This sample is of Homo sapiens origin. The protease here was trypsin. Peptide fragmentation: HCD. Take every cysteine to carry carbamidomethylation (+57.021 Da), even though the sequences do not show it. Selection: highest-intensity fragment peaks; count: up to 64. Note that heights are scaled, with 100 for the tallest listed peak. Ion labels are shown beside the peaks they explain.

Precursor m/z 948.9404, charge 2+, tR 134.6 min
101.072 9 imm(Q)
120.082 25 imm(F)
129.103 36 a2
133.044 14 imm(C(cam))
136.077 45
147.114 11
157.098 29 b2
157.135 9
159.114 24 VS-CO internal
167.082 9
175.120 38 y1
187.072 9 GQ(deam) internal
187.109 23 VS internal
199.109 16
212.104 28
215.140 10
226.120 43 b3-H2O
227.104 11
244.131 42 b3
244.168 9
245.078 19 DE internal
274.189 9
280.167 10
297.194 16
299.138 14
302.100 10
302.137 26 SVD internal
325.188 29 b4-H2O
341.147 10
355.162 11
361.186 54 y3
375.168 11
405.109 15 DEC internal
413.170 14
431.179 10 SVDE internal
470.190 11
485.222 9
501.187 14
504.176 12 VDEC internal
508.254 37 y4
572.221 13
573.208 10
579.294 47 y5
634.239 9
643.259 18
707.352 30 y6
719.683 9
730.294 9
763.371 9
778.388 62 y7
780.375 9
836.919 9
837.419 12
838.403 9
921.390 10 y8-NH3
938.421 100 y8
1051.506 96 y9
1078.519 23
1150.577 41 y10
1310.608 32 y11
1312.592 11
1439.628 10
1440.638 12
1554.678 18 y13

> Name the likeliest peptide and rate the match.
{"GVSVDECVLCAQAFGQ(deam)R": "99%"}

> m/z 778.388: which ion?
The peak at m/z 778.388 comes from y7, that is, the last 7 residues (AQAFGQR), charge 1+.

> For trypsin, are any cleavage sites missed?
Zero missed sites.

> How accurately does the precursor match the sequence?
We calculate m/z 948.9326, so the error is +8.3 ppm.

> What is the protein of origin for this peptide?
Formimidoyltransferase-cyclodeaminase (FTCD, O95954), residues 98 to 114.